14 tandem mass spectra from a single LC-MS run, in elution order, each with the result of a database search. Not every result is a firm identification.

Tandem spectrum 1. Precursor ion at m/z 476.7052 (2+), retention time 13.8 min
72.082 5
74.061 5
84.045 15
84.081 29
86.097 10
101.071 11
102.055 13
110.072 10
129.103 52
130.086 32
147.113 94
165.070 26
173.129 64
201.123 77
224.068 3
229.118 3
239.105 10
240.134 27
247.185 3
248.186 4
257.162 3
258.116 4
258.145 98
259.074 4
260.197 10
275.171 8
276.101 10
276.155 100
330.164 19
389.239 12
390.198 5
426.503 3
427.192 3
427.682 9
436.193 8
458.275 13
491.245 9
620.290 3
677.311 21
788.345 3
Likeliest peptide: M(ox)QGETN(deam)QK
How sure: confident
Bonds covered: 6 of 7
Matched peaks: 147.113 = y1, 275.171 = y2, 390.198 = y3, 491.245 = y4, 620.290 = y5, 677.311 = y6, 276.101 = b2, 129.103 = y1-H2O, 130.086 = y1-NH3, 257.162 = y2-H2O, 258.145 = y2-NH3, 788.345 = y7-NH3, 259.074 = b2-NH3, 74.061 = imm. T, 84.045 = imm. E-H2O, 84.081 = imm. K-NH3, 101.071 = imm. Q, 102.055 = imm. E

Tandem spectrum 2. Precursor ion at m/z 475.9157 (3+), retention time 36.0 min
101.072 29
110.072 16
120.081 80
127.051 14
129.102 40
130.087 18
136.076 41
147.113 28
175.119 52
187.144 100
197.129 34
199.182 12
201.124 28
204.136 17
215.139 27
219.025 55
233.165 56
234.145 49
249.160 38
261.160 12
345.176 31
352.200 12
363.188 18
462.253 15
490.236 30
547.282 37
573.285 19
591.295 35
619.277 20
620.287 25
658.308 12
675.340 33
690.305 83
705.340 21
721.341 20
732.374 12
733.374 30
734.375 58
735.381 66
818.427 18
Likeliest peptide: QLQHTLNEVQ(deam)SK
How sure: confident
Bonds covered: 7 of 11
Matched peaks: 147.113 = y1, 234.145 = y2, 363.188 = y3, 462.253 = y4, 591.295 = y5, 705.340 = y6, 818.427 = y7, 129.102 = y1-H2O, 130.087 = y1-NH3, 345.176 = y3-H2O, 573.285 = y5-H2O, 352.200 = b3-H2O, 490.236 = b4-NH3, 101.072 = a1, 110.072 = imm. H

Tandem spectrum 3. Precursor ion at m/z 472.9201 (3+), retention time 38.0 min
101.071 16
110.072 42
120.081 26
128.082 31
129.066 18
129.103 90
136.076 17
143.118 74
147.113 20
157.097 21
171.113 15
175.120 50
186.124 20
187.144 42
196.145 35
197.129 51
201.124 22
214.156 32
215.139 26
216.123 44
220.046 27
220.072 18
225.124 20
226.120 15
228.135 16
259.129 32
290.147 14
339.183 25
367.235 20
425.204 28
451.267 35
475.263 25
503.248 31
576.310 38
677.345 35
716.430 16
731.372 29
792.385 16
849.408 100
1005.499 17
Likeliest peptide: QLGIGVGDTTK(cam)DR
How sure: fairly confident
Bonds covered: 8 of 12
Matched peaks: 175.120 = y1, 290.147 = y2, 475.263 = y3, 576.310 = y4, 339.183 = y5++, 792.385 = y6, 849.408 = y7, 425.204 = y7++, 1005.499 = y9, 503.248 = y9++, 225.124 = b2-NH3, 451.267 = b5-H2O, 101.071 = a1, 214.156 = a2, 228.135 = int GIG

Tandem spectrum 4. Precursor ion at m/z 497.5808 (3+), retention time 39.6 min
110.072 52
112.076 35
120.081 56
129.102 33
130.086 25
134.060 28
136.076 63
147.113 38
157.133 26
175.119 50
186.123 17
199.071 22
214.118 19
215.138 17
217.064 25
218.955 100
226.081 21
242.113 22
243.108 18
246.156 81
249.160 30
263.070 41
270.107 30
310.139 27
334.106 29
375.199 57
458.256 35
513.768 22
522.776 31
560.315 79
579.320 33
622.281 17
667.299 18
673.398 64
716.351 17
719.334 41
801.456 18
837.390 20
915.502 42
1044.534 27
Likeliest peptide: M(ox)DALENQLK(cam)EAR
How sure: fairly confident
Bonds covered: 10 of 11
Matched peaks: 175.119 = y1, 246.156 = y2, 375.199 = y3, 560.315 = y4, 673.398 = y5, 801.456 = y6, 915.502 = y7, 458.256 = y7++, 1044.534 = y8, 522.776 = y8++, 579.320 = y9++, 263.070 = b2, 334.106 = b3, 513.768 = y8-H2O++, 199.071 = b2-CH4SO, 270.107 = b3-CH4SO, 243.108 = int NQ

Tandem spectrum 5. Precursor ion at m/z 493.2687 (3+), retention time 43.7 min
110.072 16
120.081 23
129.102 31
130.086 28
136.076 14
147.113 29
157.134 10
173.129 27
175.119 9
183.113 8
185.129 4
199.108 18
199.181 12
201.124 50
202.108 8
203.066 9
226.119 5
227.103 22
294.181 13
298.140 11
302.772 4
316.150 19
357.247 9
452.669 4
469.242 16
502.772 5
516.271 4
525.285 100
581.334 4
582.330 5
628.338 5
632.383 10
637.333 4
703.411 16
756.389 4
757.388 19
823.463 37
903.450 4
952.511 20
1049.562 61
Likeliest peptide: LSDIPEGK(cam)SVTFK
How sure: leaning
Matched peaks: 147.113 = y1, 294.181 = y2, 581.334 = y5, 823.463 = y7, 952.511 = y8, 1049.562 = y9, 525.285 = y9++, 201.124 = b2, 316.150 = b3, 129.102 = y1-H2O, 130.086 = y1-NH3, 183.113 = b2-H2O, 298.140 = b3-H2O, 173.129 = a2, 199.108 = int PE-CO, 203.066 = int SD, 227.103 = int PE, 469.242 = int PEGK(cam), 120.081 = imm. F

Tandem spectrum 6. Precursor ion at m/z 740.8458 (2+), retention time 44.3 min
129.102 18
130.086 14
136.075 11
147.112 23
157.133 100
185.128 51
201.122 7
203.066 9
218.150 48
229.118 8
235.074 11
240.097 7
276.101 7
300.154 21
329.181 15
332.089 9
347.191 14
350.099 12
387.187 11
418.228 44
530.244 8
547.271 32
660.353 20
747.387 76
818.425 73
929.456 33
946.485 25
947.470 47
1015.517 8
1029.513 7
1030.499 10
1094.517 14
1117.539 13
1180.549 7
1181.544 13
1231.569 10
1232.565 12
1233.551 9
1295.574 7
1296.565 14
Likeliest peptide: ALDSM(ox)Q(deam)ASLEAEAK
How sure: fairly confident
Bonds covered: 12 of 13
Matched peaks: 147.112 = y1, 218.150 = y2, 347.191 = y3, 418.228 = y4, 547.271 = y5, 660.353 = y6, 747.387 = y7, 818.425 = y8, 947.470 = y9, 1181.544 = y11, 1296.565 = y12, 185.128 = b2, 300.154 = b3, 387.187 = b4, 129.102 = y1-H2O, 130.086 = y1-NH3, 201.122 = y2-NH3, 329.181 = y3-H2O, 530.244 = y5-NH3, 929.456 = y9-H2O, 1030.499 = y10-CH4SO, 1117.539 = y11-CH4SO, 1232.565 = y12-CH4SO, 157.133 = a2, 203.066 = int DS, 229.118 = int LD, 235.074 = int SM(ox), 332.089 = int DSM(ox)-H2O, 350.099 = int DSM(ox)

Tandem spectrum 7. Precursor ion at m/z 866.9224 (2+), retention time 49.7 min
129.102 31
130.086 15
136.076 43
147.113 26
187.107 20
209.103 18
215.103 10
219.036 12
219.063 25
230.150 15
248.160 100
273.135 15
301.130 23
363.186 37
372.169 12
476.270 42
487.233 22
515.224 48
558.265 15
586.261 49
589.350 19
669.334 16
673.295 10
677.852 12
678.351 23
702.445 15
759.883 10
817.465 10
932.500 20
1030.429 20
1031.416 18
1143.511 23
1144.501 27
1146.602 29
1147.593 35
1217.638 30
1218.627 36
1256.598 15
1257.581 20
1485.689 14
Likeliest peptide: DVYHASQN(deam)DLILDTK
How sure: fairly confident
Bonds covered: 13 of 14
Matched peaks: 147.113 = y1, 248.160 = y2, 363.186 = y3, 476.270 = y4, 589.350 = y5, 702.445 = y6, 817.465 = y7, 932.500 = y8, 1147.593 = y10, 1218.627 = y11, 678.351 = y12++, 759.883 = y13++, 215.103 = b2, 515.224 = b4, 586.261 = b5, 673.295 = b6, 1031.416 = b9, 1144.501 = b10, 1257.581 = b11, 1485.689 = b13, 129.102 = y1-H2O, 130.086 = y1-NH3, 230.150 = y2-H2O, 669.334 = y12-H2O++, 187.107 = a2, 487.233 = a4, 558.265 = a5, 209.103 = int HA, 273.135 = int YH-CO, 301.130 = int YH, 372.169 = int YHA, 136.076 = imm. Y

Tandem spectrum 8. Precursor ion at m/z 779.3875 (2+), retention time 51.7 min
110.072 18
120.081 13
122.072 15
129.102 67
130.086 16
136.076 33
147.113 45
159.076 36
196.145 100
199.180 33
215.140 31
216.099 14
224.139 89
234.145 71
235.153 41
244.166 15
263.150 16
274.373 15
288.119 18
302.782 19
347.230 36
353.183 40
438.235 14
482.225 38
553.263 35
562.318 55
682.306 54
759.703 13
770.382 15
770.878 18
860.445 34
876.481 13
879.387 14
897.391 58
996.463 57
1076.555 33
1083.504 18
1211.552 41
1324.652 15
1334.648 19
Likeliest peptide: QLE(-h2o)EAESQVSQLSK
How sure: tentative
Could also be: QLEE(-h2o)AESQVSQLSK (doubtful)
Too few site-determining ions to place the modification firmly.
Matched peaks (best match): 147.113 = y1, 234.145 = y2, 347.230 = y3, 562.318 = y5, 876.481 = y8, 1076.555 = y10, 353.183 = b3, 482.225 = b4, 553.263 = b5, 682.306 = b6, 897.391 = b8, 996.463 = b9, 1083.504 = b10, 1211.552 = b11, 1324.652 = b12, 129.102 = y1-H2O, 130.086 = y1-NH3, 224.139 = b2-H2O, 879.387 = b8-H2O, 770.382 = precursor-H2O++, 770.878 = precursor-NH3++, 216.099 = int SQ, 288.119 = int AES

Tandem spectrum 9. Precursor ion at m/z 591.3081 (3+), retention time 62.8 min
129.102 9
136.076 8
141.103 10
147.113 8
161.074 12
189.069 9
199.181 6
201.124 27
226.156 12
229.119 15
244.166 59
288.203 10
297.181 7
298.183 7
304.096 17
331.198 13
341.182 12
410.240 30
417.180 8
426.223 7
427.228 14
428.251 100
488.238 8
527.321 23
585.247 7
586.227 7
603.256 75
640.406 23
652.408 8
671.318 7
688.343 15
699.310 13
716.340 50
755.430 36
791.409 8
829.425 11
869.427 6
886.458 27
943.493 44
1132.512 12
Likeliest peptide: (cam)-KGMNDLLGMDLVPSPK
How sure: tentative
Could also be: K(cam)GMNDLLGMDLVPSPK (doubtful)
Too few site-determining ions to place the modification firmly.
Matched peaks (best match): 147.113 = y1, 244.166 = y2, 331.198 = y3, 428.251 = y4, 527.321 = y5, 640.406 = y6, 755.430 = y7, 943.493 = y9, 603.256 = b5, 716.340 = b6, 829.425 = b7, 1132.512 = b10, 129.102 = y1-H2O, 226.156 = y2-H2O, 410.240 = y4-H2O, 585.247 = b5-H2O, 586.227 = b5-NH3, 699.310 = b6-NH3, 869.427 = b8-NH3, 688.343 = a6, 886.458 = precursor++, 161.074 = int GM-CO, 189.069 = int GM, 201.124 = int DL-CO, 229.119 = int DL, 304.096 = int GMD, 417.180 = int LGMD

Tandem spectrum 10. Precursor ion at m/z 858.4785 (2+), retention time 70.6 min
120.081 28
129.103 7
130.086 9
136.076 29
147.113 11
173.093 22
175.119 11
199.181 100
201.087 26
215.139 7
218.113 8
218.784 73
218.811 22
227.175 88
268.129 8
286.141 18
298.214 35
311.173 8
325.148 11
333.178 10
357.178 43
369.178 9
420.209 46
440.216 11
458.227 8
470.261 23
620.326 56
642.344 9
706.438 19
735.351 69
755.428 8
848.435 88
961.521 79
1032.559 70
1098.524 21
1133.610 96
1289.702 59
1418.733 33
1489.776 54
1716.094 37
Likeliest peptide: LLAEK(fo)TALLDSLSGEK
How sure: fairly confident
Bonds covered: 12 of 15
Matched peaks: 147.113 = y1, 333.178 = y3, 420.209 = y4, 620.326 = y6, 735.351 = y7, 848.435 = y8, 961.521 = y9, 1032.559 = y10, 1133.610 = y11, 1289.702 = y12, 1418.733 = y13, 1489.776 = y14, 227.175 = b2, 298.214 = b3, 755.428 = b7, 129.103 = y1-H2O, 130.086 = y1-NH3, 199.181 = a2, 173.093 = int TA, 201.087 = int AE, 268.129 = int EK(fo)-H2O, 286.141 = int EK(fo), 357.178 = int AEK(fo), 458.227 = int AEK(fo)T, 470.261 = int LAEK(fo)

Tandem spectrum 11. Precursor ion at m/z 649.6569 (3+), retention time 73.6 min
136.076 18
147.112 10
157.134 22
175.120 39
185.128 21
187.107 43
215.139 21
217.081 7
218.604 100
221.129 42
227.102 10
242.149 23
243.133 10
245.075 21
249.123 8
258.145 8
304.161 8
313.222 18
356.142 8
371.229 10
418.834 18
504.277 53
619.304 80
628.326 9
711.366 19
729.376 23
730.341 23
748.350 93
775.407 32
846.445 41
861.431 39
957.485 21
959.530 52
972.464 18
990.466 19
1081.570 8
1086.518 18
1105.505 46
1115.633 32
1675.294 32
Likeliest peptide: AK(cm)LEQTLDELEDSLER
How sure: leaning
Matched peaks: 175.120 = y1, 304.161 = y2, 504.277 = y4, 619.304 = y5, 748.350 = y6, 861.431 = y7, 990.466 = y8, 1105.505 = y9, 258.145 = b2, 371.229 = b3, 628.326 = b5, 729.376 = b6, 957.485 = b8, 1086.518 = b9, 730.341 = y6-H2O, 972.464 = y8-H2O, 711.366 = b6-H2O, 215.139 = int TL, 217.081 = int DE-CO, 243.133 = int LE, 245.075 = int DE

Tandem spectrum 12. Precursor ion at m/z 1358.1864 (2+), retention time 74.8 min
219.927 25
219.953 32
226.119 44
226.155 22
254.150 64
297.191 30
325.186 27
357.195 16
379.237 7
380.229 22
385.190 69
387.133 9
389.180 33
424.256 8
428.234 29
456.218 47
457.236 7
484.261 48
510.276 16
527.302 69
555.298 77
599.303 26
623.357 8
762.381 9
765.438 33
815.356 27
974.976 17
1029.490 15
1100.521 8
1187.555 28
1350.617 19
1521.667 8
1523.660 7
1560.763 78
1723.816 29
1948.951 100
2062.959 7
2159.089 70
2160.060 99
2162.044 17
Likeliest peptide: APGVMVPIPQYPLYSATISEYGMTK via the M+2 peak
How sure: fairly confident
Bonds covered: 11 of 24
Matched peaks: 815.356 = y7, 1029.490 = y9, 1100.521 = y10, 1187.555 = y11, 1350.617 = y12, 1560.763 = y14, 1723.816 = y15, 1948.951 = y17, 974.976 = y17++, 2159.089 = y19, 226.119 = b3, 325.186 = b4, 555.298 = b6, 765.438 = b8, 297.191 = a4, 527.302 = a6, 254.150 = int PGV, 385.190 = int PGVM, 389.180 = int PQY, 484.261 = int PGVMV, 762.381 = int PQYPLY

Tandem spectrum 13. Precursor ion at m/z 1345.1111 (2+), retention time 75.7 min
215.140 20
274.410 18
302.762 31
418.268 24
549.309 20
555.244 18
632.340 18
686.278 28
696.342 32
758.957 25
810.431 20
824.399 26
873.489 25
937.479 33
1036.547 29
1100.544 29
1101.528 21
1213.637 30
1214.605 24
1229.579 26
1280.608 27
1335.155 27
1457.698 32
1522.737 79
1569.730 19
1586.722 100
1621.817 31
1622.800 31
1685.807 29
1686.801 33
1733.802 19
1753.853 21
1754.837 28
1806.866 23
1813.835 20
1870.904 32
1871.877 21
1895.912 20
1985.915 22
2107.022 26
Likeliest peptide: EIDTNMN(deam)GQVELDEYLQM(ox)MSAIK
How sure: leaning
Could also be: EIDTNMNGQ(deam)VELDEYLQM(ox)MSAIK (doubtful)
Matched peaks (best match): 418.268 = y4, 549.309 = y5, 696.342 = y6, 824.399 = y7, 937.479 = y8, 1100.544 = y9, 1229.579 = y10, 1457.698 = y12, 1586.722 = y13, 1685.807 = y14, 1813.835 = y15, 1870.904 = y16, 1985.915 = y17, 1280.608 = y22++, 632.340 = y6-CH4SO, 873.489 = y8-CH4SO, 1036.547 = y9-CH4SO, 1522.737 = y13-CH4SO, 1569.730 = y13-NH3, 1621.817 = y14-CH4SO, 555.244 = b5-H2O, 686.278 = b6-H2O, 215.140 = a2, 1686.801 = y14 isotope

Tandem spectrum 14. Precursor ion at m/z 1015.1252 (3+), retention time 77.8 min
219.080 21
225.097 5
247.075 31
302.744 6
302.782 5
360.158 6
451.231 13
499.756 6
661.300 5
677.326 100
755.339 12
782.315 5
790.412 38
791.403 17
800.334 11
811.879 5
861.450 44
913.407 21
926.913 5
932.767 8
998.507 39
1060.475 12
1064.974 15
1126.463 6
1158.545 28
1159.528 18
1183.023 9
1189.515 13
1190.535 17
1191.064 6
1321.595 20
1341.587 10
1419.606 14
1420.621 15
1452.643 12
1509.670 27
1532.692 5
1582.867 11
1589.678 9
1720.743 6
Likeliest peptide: DMLSESHLFETEIGMYC(cam)HALPEFER via the M+2 peak
How sure: confident
Bonds covered: 16 of 24
Matched peaks: 451.231 = y3, 677.326 = y5, 790.412 = y6, 861.450 = y7, 998.507 = y8, 499.756 = y8++, 1158.545 = y9, 1321.595 = y10, 661.300 = y10++, 1452.643 = y11, 1509.670 = y12, 755.339 = y12++, 811.879 = y13++, 926.913 = y15++, 1064.974 = y17++, 1341.587 = y22++, 247.075 = b2, 360.158 = b3, 800.334 = b7, 913.407 = b8, 1060.475 = b9, 1189.515 = b10, 1419.606 = b12, 1532.692 = b13, 1720.743 = b15, 1126.463 = b19++, 1183.023 = b20++, 782.315 = b7-H2O, 219.080 = a2, 225.097 = int SH, 1420.621 = b12 isotope

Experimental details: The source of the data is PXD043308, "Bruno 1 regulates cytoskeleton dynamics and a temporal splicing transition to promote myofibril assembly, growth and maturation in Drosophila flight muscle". The sample comes from Drosophila melanogaster. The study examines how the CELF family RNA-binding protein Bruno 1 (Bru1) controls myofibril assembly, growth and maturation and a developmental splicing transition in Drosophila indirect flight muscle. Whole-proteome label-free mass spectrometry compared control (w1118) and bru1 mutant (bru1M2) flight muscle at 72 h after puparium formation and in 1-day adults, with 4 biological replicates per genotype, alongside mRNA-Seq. Sample details: material: flight muscle. Proteins were subjected to digestion with trypsin. MS2 spectra: HCD, acquired on Q Exactive HF.